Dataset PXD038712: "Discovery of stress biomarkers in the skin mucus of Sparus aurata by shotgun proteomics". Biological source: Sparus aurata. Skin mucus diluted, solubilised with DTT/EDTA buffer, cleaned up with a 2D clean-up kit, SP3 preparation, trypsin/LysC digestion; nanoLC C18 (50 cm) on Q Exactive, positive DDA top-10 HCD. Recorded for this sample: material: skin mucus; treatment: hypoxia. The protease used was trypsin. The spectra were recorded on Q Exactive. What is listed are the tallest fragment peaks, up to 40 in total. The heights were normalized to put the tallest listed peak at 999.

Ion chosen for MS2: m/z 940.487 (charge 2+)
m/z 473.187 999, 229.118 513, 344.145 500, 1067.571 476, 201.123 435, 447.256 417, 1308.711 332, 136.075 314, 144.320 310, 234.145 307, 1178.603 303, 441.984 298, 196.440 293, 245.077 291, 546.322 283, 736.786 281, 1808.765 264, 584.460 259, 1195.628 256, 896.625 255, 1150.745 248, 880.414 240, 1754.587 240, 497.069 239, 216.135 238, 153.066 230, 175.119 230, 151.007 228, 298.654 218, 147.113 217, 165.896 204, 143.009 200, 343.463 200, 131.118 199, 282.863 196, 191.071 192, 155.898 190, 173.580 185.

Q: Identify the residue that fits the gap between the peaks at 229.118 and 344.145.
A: The distance between the peaks is 115.027, which fits the residue mass of aspartate (D), 115.027.

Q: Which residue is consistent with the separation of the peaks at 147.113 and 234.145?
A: A residue mass of 87.032, that of serine (S), matches the observed gap of 87.032.

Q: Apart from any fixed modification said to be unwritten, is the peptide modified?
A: None to report.

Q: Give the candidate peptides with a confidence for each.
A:
1. DLDEVLQTSSVFVNVSK	0.99

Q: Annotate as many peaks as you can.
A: 473.187 is b4; 229.118 is b2; 344.145 is b3; 1067.571 is y10; 201.123 is a2; 447.256 is y4; 1308.711 is y12; 234.145 is y2; 1178.603 is y11-NH3; 245.077 is internal DE; 546.322 is y5; 1195.628 is y11; 216.135 is y2-H2O; 147.113 is y1

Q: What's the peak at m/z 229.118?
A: The peak at m/z 229.118 is the ion b2, which here means the first 2 residues (DL), charge 1+.

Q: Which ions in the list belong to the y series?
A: y1, y2, y4, y5, y10, y11 and y12.

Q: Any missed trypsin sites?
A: There are none.

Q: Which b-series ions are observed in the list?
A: b2, b3 and b4.